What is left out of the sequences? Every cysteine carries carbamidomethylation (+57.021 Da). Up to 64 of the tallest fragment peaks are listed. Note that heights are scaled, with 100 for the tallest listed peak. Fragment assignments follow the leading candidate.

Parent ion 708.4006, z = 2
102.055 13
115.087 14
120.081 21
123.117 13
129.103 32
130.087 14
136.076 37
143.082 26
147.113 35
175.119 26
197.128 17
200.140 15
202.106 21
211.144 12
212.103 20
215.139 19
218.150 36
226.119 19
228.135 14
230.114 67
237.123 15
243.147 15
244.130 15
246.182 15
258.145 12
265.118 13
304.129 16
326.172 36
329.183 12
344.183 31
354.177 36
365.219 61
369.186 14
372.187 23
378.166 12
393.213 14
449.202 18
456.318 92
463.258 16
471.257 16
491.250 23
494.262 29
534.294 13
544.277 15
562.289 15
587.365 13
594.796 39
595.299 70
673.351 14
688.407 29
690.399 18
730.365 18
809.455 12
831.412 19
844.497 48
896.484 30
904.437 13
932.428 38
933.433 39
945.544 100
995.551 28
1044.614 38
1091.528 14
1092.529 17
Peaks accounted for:
m/z 147.113: y(1)
m/z 246.182: y(2)
m/z 456.318: y(4)
m/z 587.365: y(5)
m/z 688.407: y(6)
m/z 844.497: y(8)
m/z 945.544: y(9)
m/z 1044.614: y(10)
m/z 143.082: b(2)
m/z 244.130: b(3)
m/z 372.187: b(4)
m/z 471.257: b(5)
m/z 129.103: y(1)-H2O
m/z 130.087: y(1)-NH3
m/z 226.119: b(3)-H2O
m/z 354.177: b(4)-H2O
m/z 115.087: a(2)
m/z 258.145: VTG internal
m/z 329.183: TQV internal
Match: AATQVTGVTMPLVK 99%
Mods: none; Elemental formula: C62H110N16O19S; Calculated monoisotopic mass: 1414.7854 Da; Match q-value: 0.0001; From protein: 60S ribosomal protein L13 (Esi_0084_0036, D7G7K6); Organism: Ectocarpus siliculosus; Order not shown by the fragments: G7-V8, P11-L12

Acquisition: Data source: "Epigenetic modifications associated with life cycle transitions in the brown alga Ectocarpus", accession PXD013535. The sample is from Ectocarpus siliculosus. Recorded for this sample: strain: Ec32; material: histones from isolated nuclei; extract: acid-extracted histones, SDS-PAGE gel band, protease digest. The enzyme used for digestion was trypsin. For these measurements the instrument was Q Exactive HF-X and fragmentation was done by HCD.